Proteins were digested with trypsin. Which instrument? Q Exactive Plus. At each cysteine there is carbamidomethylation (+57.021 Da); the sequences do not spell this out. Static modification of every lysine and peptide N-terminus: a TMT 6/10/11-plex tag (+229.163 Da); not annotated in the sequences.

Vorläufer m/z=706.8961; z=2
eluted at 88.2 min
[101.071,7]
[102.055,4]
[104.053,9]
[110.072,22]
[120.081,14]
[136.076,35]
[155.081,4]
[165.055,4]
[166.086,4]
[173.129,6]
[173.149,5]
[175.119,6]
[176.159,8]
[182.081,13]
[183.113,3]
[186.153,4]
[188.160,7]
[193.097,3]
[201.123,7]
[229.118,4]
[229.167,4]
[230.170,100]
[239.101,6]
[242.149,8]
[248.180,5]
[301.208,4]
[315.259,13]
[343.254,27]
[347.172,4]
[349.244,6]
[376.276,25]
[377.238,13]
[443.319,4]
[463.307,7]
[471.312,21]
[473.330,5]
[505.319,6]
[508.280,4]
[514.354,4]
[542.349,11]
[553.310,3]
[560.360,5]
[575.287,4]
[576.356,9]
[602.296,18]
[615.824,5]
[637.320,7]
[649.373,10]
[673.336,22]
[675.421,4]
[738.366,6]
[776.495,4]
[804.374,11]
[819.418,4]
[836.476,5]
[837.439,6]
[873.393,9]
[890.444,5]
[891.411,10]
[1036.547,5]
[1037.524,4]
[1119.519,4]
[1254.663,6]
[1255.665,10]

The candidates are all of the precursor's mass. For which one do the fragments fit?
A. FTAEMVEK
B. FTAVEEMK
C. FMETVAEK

The peptide is FMETVAEK (C). Matched b and y ions: 5 for A, 4 for B and 11 for C.

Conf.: 0.99
Explained peaks:
immonium E: 102.055
immonium M: 104.053
immonium F: 120.081
intact tag: 230.170
a1: 349.244
y1: 376.276
b1: 377.238
y2: 505.319
b2: 508.280
y3: 576.356
b3: 637.320
y4: 675.421
b4: 738.366
b5-H2O: 819.418
b5: 837.439
y7: 1036.547
b7: 1037.524